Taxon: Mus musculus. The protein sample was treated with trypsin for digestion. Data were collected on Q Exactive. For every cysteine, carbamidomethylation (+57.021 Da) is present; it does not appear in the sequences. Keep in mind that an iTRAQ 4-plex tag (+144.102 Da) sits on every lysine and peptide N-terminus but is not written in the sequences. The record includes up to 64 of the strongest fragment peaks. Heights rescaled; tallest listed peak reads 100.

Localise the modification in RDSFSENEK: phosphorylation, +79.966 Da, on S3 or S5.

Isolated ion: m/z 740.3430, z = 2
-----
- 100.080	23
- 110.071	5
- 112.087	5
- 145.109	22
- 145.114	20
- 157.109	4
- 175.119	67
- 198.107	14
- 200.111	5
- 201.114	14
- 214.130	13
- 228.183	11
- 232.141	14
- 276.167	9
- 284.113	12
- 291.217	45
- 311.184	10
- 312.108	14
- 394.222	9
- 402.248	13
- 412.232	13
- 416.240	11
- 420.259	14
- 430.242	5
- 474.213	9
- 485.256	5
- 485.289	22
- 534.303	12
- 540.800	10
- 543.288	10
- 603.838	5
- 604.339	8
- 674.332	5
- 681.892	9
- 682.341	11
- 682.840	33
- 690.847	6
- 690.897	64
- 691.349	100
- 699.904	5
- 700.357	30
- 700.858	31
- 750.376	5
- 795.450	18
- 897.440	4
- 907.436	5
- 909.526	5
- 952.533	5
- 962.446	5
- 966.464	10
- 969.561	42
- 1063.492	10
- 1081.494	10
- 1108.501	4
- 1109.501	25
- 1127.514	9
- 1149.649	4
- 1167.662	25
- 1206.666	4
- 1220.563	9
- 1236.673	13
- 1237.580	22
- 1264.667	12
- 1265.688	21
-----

S3 is the site: RDS(ph)FSENEK. Supporting ion data: y5 at 750.376 and y6 at 897.440. Fit: S3, not S5.

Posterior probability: 0.98
Peak labels: 291.217 y1 | 420.259 y2 | 534.303 y3 | 750.376 y5 | 897.440 y6 | 416.240 b2 | 402.248 y2-H2O | 966.464 y7-H3PO4 | 1081.494 y8-H3PO4 | 485.256 b3-H3PO4 | 962.446 b7-H3PO4 | 691.349 precursor-H3PO4^2+ | 112.087 R-NH3 immonium | 145.109 whole tag